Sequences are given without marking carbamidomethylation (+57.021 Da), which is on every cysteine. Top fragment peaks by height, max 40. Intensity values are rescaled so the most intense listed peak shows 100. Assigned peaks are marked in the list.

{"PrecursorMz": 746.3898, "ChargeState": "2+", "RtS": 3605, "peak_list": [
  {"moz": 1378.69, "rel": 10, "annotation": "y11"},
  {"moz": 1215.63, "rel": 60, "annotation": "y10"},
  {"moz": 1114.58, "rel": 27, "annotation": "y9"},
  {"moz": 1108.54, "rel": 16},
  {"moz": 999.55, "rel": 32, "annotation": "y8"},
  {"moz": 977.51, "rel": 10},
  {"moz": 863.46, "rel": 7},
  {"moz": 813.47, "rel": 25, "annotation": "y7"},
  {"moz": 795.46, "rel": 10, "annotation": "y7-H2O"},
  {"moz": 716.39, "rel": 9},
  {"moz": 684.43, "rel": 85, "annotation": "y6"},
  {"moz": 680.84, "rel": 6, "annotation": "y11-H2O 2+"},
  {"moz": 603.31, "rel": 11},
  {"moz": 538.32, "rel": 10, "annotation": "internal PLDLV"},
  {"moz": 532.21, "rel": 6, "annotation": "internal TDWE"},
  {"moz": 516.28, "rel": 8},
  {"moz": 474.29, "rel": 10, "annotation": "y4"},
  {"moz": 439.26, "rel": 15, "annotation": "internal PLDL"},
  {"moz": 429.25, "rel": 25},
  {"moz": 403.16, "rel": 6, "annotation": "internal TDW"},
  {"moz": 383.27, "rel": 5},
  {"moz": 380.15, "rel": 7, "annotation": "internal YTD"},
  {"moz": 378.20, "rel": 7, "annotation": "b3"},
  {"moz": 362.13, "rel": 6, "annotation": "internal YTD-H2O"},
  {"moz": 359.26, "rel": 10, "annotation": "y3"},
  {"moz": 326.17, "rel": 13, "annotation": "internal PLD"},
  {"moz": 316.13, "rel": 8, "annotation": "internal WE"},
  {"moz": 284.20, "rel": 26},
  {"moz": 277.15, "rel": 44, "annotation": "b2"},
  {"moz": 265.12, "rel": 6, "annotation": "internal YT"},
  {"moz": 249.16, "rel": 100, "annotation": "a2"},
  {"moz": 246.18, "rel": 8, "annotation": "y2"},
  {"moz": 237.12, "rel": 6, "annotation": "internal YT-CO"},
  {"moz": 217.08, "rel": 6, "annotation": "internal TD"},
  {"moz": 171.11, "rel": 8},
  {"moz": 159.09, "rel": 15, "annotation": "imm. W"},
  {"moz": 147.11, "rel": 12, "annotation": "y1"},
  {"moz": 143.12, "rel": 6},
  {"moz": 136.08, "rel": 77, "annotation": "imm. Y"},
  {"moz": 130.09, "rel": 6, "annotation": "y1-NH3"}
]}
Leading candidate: IYTDWEPLDLVK
Match probability: 99%
Other possibilities: nothing close
Mods: none | Intensity explained: 83% | Source protein: 1-deoxy-D-xylulose 5-phosphate reductoisomerase (dxr, Q55663) | Neutral mass: 1490.765 Da
Probably mixed in: GLLVMNFLSSPGAGK (2+), giving 171.11 = b2; 284.20 = b3; 383.27 = b4; 429.25 = y5; 516.28 = y6; 603.31 = y7; 716.39 = y8; 863.46 = y9; 977.51 = y10; 1108.54 = y11

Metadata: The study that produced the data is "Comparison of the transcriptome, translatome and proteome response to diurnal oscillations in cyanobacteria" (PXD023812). The material is from Synechocystis sp. PCC 6803 substr. GT-I. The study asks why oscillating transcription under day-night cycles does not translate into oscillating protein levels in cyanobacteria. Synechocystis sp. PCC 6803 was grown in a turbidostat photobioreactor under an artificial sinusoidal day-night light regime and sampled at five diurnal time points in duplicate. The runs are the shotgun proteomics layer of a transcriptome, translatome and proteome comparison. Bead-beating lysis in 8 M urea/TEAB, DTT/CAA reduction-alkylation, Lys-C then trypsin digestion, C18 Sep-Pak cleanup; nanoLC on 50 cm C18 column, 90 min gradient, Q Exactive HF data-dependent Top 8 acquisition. The sample was digested using trypsin. MS2 spectra: HCD, acquired on Q Exactive HF.